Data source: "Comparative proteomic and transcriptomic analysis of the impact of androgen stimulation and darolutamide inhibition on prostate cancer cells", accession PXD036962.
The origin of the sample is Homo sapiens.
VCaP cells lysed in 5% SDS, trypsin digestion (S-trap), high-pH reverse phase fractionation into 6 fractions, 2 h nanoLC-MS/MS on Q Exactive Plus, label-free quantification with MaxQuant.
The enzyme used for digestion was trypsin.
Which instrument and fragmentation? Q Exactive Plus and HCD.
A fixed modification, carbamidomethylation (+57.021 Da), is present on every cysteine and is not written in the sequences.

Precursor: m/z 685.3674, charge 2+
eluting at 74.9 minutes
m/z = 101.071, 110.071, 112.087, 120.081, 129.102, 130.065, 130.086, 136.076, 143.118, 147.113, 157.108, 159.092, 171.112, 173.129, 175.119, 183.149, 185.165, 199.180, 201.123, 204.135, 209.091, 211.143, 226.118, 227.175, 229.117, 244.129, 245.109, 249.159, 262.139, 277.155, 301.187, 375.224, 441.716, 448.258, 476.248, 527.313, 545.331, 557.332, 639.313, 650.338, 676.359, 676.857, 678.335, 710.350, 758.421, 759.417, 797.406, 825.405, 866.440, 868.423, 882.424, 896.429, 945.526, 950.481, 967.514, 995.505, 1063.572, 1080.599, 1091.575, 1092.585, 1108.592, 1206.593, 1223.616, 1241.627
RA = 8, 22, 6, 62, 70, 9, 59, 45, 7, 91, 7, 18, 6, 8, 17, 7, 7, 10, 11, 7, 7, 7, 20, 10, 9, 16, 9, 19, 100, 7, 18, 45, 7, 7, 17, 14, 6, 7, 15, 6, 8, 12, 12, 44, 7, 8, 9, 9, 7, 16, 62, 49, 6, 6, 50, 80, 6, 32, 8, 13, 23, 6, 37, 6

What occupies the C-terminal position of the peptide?
Lysine, K.

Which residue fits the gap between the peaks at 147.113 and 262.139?
gap=115.026; residue=aspartate (D); residue mass=115.027

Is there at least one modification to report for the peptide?
Negative.

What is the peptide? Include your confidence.
RPYNFFGILDK
Match probability: 99%

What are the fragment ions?
112.087	R-NH3 immonium
120.081	F immonium
129.102	y1-H2O
130.086	y1-NH3
136.076	Y immonium
143.118	internal GI-CO
147.113	y1
171.112	internal GI
199.180	internal IL-CO
201.123	internal LD-CO
227.175	internal IL
229.117	internal LD
244.129	y2-H2O
262.139	y2
375.224	y3
441.716	b7^2+
527.313	y5-H2O
545.331	y5
650.338	a5
676.359	precursor-H2O^2+
676.857	precursor-NH3^2+
678.335	b5
797.406	a6
825.405	b6
882.424	b7
967.514	a8
995.505	b8
1080.599	a9
1091.575	b9-NH3
1108.592	b9
1206.593	b10-NH3
1223.616	b10

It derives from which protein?
Transmembrane protein 62 (TMEM62, Q0P6H9), residues 196 to 206.

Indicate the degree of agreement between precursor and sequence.
+0.9 ppm, based on a calculated m/z of 685.3668.

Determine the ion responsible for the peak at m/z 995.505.
The annotation at m/z 995.505 is b8, which stands for the first 8 residues (RPYNFFGI), charge 1+.